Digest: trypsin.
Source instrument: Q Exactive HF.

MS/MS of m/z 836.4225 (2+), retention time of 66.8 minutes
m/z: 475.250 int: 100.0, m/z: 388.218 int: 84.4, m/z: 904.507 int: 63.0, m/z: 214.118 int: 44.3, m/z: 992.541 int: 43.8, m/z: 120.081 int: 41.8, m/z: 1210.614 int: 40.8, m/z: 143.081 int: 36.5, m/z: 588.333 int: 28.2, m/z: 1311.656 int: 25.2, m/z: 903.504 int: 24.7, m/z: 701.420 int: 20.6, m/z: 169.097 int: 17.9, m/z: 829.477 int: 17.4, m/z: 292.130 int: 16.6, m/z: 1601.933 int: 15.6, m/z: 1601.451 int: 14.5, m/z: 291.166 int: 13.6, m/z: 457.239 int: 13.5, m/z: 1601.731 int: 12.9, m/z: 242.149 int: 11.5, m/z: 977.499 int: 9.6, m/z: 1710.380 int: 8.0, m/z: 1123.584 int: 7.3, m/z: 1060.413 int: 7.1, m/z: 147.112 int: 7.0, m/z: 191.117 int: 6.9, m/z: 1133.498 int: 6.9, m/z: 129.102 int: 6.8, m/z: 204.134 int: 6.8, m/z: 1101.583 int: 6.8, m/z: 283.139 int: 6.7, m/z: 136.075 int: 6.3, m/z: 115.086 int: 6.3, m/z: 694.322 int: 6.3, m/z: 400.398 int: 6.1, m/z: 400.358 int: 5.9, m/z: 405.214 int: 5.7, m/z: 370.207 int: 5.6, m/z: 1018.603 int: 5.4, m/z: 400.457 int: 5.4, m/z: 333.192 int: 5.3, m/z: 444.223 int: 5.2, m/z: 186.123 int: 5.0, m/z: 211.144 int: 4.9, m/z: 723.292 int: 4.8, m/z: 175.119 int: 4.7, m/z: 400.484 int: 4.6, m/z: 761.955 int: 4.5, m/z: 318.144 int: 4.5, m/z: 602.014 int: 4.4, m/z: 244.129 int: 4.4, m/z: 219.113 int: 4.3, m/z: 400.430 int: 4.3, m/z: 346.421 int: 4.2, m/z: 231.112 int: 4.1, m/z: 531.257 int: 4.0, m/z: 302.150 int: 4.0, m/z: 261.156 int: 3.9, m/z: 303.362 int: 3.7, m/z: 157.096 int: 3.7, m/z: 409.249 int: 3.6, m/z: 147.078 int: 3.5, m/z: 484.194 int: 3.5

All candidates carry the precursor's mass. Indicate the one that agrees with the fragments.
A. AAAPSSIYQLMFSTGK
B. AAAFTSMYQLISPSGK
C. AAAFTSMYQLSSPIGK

Final answer: B, AAAFTSMYQLISPSGK. Matched b and y ions: 4 for A, 14 for B and 11 for C.

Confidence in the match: confident, 99%
Assigned peaks: [(147.11, "y1"), (204.13, "y2"), (291.17, "y3"), (388.22, "y4"), (475.25, "y5"), (588.33, "y6"), (701.42, "y7"), (829.48, "y8"), (992.54, "y9"), (1123.58, "y10"), (1210.61, "y11"), (1311.66, "y12"), (143.08, "b2"), (214.12, "b3"), (129.10, "y1-H2O"), (370.21, "y4-H2O"), (457.24, "y5-H2O"), (444.22, "b5-H2O"), (531.26, "b6-H2O"), (115.09, "a2"), (186.12, "a3"), (191.12, "internal AF-CO"), (219.11, "internal AF"), (242.15, "internal QL"), (292.13, "internal YQ"), (405.21, "internal YQL"), (120.08, "immonium F"), (136.08, "immonium Y")]